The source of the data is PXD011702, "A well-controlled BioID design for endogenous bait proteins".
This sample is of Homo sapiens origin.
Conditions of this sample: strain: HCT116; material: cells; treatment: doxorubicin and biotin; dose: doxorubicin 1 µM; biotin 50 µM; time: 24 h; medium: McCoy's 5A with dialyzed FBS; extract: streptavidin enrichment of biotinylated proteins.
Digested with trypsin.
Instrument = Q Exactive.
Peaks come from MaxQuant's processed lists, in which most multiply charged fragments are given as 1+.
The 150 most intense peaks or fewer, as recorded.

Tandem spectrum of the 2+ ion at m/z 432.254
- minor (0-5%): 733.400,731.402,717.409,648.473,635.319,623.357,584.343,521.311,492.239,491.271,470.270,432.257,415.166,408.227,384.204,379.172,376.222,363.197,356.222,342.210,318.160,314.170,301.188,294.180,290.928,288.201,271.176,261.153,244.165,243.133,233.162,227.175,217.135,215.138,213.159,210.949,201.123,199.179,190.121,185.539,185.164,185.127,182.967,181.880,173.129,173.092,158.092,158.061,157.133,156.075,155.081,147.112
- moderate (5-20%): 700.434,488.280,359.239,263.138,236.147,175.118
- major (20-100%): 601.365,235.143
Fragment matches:
  175.12 y1
  288.20 y2
  359.24 y3
  488.28 y4
  601.37 y5
  301.19 y5++
  700.43 y6
  263.14 b2
  376.22 b3
  158.09 y1-NH3
  271.18 y2-NH3
  342.21 y3-NH3
  470.27 y4-H2O
  584.34 y5-NH3
  235.14 a2
  157.13 int(AL-CO)
  185.13 int(AL)
  185.16 int(VL-CO)
  213.16 int(VL)
  215.14 int(LE-CO)
  243.13 int(LE)
  314.17 int(LEA)
  236.15 a2 isotope
Peptide call: YVLEALR
Estimated confidence: very high
PTMs: none
Molecular formula: C40H66N10O11
Monoisotopic mass: 862.4913 Da
Matched intensity: 84%
Backbone bonds with an ion: 6 of 6
Protein's organism: Homo sapiens
Observed mass: 862.493 Da
Residues whose order the peaks leave open: none